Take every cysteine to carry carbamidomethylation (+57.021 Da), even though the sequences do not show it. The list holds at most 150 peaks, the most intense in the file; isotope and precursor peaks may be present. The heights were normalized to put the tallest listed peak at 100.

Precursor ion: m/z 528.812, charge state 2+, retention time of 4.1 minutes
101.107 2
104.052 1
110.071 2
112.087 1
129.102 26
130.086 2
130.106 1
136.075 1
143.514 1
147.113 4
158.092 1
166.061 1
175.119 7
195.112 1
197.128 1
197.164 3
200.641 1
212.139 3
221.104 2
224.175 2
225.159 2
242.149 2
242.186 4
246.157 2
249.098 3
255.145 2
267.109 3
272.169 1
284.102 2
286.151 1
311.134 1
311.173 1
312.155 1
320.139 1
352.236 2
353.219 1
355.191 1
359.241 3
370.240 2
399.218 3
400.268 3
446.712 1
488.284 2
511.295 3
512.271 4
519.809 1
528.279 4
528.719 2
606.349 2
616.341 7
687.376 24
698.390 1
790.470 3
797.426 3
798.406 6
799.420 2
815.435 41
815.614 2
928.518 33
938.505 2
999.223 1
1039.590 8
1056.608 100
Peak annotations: 175.119 [y1 +R], 246.157 [y2 +A], 359.241 [y3 +I], 488.284 [y4 +E], 616.341 [y5 +Q], 687.376 [y6 +A], 815.435 [y7 +Q], 928.518 [y8 +L], 242.186 [b2 +KL], 370.240 [b3 +Q], 698.390 [b6 +AQE], 158.092 [y1-17], 797.426 [y7-18], 798.406 [y7-17], 399.218 [y7-18(2+)], 224.175 [b2-18], 225.159 [b2-17], 352.236 [b3-18], 353.219 [b3-17], 212.139 [b4-18(2+)], 101.107 [a1], 519.809 [prec-18(2+)], 1056.608 [prec], 242.149 [internal-LQ], 112.087 [imm. R-17]
What it could be:
* KLQAQEIAR (prob. 0.99)
Modified residues: none | Molecular formula: C45H81N15O14 | Intensity explained: 72% | Cleavages seen: 8 of 8

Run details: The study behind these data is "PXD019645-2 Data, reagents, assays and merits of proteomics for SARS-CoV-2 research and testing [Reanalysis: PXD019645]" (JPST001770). Protein cleavage by trypsin. Analysis was carried out on Orbitrap Fusion Lumos.